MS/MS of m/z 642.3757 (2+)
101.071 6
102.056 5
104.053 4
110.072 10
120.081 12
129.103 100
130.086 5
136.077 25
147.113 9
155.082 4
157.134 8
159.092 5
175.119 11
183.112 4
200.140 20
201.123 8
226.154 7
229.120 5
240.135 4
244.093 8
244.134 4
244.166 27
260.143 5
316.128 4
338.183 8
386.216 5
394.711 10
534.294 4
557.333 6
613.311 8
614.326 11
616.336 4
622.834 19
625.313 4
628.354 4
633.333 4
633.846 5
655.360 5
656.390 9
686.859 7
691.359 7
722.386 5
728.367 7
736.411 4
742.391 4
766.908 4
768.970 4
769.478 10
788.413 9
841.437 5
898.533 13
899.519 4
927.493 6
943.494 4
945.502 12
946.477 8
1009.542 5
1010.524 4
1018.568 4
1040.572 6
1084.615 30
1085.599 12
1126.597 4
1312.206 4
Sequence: AKWELVEALPK
How sure: 99%
Calculated mass: 1282.7285 Da; Precursor mass error: +6.5 ppm; Explained intensity: 48%; Bonds covered: 8 of 10; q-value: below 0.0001; Residues the ladder does not order: A1-K2, E7-A8
Annotation:
147.113 y1
244.166 y2
557.333 y5
656.390 y6
769.478 y7
898.533 y8
1084.615 y9
200.140 b2
386.216 b3
628.354 b5
927.493 b8
1040.572 b9
129.103 y1-18
130.086 y1-17
226.154 y2-18
534.294 y9-17^2
183.112 b2-17
633.846 precursor-17^2
102.056 immonium E
159.092 immonium W

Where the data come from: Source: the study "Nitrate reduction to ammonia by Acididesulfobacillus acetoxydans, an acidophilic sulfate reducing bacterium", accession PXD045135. This one is from Acididesulfobacillus acetoxydans. Conditions of this sample: strain: DSM 29876; material: cells; medium: anoxic basal medium with glycerol and yeast extract; time: mid-exponential phase; treatment: nitrate as electron acceptor (20 mM nitrate). Protein digestion was performed with trypsin. Spectra were recorded on Orbitrap Exploris 480 using HCD fragmentation.